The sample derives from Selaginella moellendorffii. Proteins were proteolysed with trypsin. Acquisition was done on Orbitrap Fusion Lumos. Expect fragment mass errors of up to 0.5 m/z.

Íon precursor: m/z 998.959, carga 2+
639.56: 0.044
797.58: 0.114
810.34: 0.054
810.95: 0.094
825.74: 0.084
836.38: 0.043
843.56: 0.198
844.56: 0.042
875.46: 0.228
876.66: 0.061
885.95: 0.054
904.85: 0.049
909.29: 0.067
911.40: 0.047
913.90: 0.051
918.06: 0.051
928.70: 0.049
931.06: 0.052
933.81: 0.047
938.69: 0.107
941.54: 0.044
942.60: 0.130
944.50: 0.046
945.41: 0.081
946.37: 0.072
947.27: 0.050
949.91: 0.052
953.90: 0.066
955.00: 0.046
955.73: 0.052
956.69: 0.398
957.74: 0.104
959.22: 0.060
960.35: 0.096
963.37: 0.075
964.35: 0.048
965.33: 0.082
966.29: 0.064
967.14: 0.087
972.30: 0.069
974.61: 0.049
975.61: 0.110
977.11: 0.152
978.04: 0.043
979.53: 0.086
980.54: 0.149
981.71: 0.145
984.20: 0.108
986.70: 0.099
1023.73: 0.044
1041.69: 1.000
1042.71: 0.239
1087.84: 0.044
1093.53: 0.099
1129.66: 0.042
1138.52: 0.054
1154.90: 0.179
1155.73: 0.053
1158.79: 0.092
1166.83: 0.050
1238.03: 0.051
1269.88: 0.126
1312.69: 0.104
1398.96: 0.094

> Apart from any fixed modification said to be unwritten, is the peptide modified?
Negative.

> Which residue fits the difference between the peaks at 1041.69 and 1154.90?
The peaks are 113.21 apart, matching leucine or isoleucine (L/I) with residue mass 113.08.

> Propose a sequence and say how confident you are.
IIEGDAEDLPFGTDYADR
P(correct): 99%

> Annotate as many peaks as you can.
1041.69 (y9), 956.69 (b9), 1042.71 (y9 iso1), 843.56 (b8), 1154.90 (y10), 942.60 (y17(2+)), 1269.88 (y11), 797.58 (y7), 938.69 (b9-18), 957.74 (b9 iso1), 1398.96 (y12), 1155.73 (y10 iso1), 928.70 (a9), 944.50 (y8), 1023.73 (y9-18), 639.56 (y5), 844.56 (b8 iso1)

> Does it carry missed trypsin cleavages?
Missed cleavages: none.

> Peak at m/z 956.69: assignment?
The signal at m/z 956.69 is annotated b9: the first 9 residues (IIEGDAEDL), charge 1+.

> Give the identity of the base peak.
Assignment for m/z 1041.69: y9, i.e. the last 9 residues (PFGTDYADR), charge 1+.